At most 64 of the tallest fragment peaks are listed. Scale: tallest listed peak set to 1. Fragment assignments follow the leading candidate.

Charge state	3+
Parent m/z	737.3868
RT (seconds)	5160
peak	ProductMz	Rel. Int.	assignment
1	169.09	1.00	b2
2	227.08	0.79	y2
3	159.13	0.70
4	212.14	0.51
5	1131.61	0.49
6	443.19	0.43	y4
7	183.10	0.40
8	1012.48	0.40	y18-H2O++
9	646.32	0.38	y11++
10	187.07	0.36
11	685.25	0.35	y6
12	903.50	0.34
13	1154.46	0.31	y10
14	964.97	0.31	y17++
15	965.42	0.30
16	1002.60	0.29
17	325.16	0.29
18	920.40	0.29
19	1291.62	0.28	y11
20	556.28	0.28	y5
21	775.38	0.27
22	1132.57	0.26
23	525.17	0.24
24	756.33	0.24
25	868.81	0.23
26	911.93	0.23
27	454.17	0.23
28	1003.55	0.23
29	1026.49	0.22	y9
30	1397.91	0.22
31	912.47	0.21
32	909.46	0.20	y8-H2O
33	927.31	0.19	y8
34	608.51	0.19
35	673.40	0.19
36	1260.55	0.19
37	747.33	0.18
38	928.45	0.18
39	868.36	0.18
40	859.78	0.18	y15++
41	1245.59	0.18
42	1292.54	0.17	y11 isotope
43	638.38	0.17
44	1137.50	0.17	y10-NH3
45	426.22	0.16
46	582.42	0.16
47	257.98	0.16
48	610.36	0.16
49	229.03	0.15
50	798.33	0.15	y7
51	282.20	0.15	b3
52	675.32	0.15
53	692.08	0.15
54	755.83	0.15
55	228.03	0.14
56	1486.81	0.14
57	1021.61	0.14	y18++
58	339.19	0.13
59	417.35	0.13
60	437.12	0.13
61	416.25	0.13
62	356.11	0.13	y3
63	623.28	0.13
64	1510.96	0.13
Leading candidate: APLPNLEALHQVEIELSEHA
Match confidence: 99%
Alternative assignments: none
PTMs: none; Molecular formula: C98H156N26O32; Explained intensity: 38%; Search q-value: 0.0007; Measured neutral mass: 2209.139 Da; Cleavage: one end was not made by the enzyme; Residues whose order the peaks leave open: A1-P2, P4-N5, L6-L9, H19-A20

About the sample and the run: Proteolytic enzyme: trypsin. Ions fragmented via HCD. Fragments were measured at unit resolution, so match them within 0.5 m/z.